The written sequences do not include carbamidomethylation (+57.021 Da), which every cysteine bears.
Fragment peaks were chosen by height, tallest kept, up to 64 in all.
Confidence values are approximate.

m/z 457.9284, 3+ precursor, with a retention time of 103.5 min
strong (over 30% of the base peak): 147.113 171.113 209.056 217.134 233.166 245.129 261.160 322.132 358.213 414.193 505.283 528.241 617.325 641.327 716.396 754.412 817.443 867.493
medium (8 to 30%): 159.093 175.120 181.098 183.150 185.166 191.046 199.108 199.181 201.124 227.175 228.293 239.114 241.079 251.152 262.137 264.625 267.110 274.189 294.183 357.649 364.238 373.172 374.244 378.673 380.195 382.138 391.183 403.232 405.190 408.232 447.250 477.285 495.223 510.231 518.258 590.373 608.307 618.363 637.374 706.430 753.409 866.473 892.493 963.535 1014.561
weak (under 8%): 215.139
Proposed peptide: PFLFLILHEDK
Confidence: very high
Mods: none
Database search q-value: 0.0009
From protein: Chymotrypsin inhibitor CI-8A (Q967V9)
Termini: one end was not made by the enzyme
Order not fixed by the main ion series: P1-F2
Peak labels: {"147.113": "y1", "262.137": "y2", "391.183": "y3", "528.241": "y4", "264.625": "y4++", "641.327": "y5", "754.412": "y6", "867.493": "y7", "1014.561": "y8", "245.129": "b2", "358.213": "b3", "505.283": "b4", "618.363": "b5", "373.172": "y3-H2O", "510.231": "y4-H2O", "217.134": "a2", "477.285": "a4", "590.373": "a5", "374.244": "LFL internal", "380.195": "LHE internal", "382.138": "HED internal", "408.232": "FLF internal", "495.223": "LHED internal"}

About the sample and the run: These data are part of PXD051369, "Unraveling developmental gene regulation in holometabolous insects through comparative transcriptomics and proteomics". The sample was obtained from Bombyx mori. Cleavage enzyme: trypsin. Spectra were recorded on Orbitrap Exploris 480 using HCD fragmentation.